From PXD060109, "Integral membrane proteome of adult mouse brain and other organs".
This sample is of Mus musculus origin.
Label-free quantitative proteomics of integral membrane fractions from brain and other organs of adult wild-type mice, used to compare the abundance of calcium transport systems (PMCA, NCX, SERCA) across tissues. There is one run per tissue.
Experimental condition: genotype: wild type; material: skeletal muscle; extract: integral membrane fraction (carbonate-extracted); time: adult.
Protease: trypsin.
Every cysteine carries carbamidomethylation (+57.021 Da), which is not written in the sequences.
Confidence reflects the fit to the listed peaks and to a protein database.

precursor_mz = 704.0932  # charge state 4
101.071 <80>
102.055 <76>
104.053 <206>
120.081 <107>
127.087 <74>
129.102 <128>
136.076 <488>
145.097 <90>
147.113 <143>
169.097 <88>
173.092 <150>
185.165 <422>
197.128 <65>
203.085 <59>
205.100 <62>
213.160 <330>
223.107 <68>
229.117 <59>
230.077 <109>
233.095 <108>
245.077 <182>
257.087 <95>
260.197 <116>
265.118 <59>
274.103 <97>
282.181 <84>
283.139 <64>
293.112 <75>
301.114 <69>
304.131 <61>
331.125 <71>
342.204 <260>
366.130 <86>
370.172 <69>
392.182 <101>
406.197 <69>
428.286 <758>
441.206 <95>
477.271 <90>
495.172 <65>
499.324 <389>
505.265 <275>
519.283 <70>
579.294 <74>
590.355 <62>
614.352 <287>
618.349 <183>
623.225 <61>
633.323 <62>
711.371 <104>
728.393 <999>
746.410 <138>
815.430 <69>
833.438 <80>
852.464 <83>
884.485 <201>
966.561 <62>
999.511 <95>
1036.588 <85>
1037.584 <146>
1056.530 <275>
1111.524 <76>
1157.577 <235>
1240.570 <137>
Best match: IVEYLQSYDEITAMTGDGVNDAPALK, very strong
Monoisotopic mass: 2812.3477 Da | Precursor error: -1.4 ppm | Matched intensity: 88% | Bonds covered: 18 of 25 | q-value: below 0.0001 | Protein: Sarcoplasmic/endoplasmic reticulum calcium ATPase 1 (Atp2a1, Q8R429) | Measured neutral mass: 2812.344 Da
Peak annotations: Imm-Q 101.07, Imm-E 102.06, Imm-M 104.05, y1-H2O 129.10, Imm-Y 136.08, int. TA-CO 145.10, y1 147.11, int. AP 169.10, int. TA 173.09, a2 185.17, int. AM 203.09, int. MT-CO 205.10, b2 213.16, int. VE 229.12, int. ND 230.08, int. MT 233.10, int. DE 245.08, y2 260.20, int. EY-CO 265.12, int. TGD 274.10, int. PAL 282.18, int. EY 293.11, int. NDA 301.11, int. TAM 304.13, int. TGDG 331.13, b3 342.20, int. SYD 366.13, int. VEY 392.18, int. EYL 406.20, y4 428.29, a4 477.27, int. SYDE 495.17, y5 499.32, b4 505.27, y12++ 579.29, a5 590.36, y6 614.35, b5 618.35, y7-NH3 711.37, y7 728.39, b6 746.41, b7-H2O 815.43, b7 833.44, y9 884.49, y10 999.51, y11 1056.53, b9 1111.52, y12 1157.58, b10 1240.57